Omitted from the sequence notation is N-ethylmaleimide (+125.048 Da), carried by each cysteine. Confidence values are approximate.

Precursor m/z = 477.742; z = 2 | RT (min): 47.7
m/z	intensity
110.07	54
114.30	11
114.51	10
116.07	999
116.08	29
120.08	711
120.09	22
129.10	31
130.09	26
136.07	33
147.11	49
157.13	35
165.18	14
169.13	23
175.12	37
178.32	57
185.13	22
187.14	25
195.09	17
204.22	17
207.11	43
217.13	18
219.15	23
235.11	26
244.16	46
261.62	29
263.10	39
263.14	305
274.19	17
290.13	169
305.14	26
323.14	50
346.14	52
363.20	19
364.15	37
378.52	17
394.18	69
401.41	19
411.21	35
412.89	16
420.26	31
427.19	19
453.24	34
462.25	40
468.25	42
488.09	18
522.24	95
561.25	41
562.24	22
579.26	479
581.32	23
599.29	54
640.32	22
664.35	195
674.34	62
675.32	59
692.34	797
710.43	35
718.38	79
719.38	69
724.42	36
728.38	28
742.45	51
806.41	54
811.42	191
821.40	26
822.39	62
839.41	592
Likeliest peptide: HGQAQGLFP
Estimated probability: 99%
Molecular formula: C43H63N13O12 | Theoretical neutral mass: 953.4719 Da | Bonds covered: 7 of 8 | Observed mass: 953.469 Da
Fragment assignments: 110.07 (immonium H); 116.07 (y1); 120.08 (immonium F); 195.09 (b2); 261.62 (b5^2+); 263.14 (y2); 290.13 (b6^2+); 305.14 (b3-18); 323.14 (b3); 394.18 (b4); 411.21 (b8-18^2+); 522.24 (b5); 561.25 (b6-18); 562.24 (b6-17); 579.26 (b6); 664.35 (a7); 674.34 (b7-18); 675.32 (b7-17); 692.34 (b7); 811.42 (a8); 821.40 (b8-18); 822.39 (b8-17); 839.41 (b8)

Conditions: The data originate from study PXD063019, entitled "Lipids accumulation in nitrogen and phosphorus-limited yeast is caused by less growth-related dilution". The study's record names Yarrowia lipolytica and Rhodotorula toruloides. Recorded for this sample: strain: IFO0880; material: cells; method: label-free data-dependent acquisition, Orbitrap Fusion Lumos. enzyme=trypsin. The fragmentation method was HCD.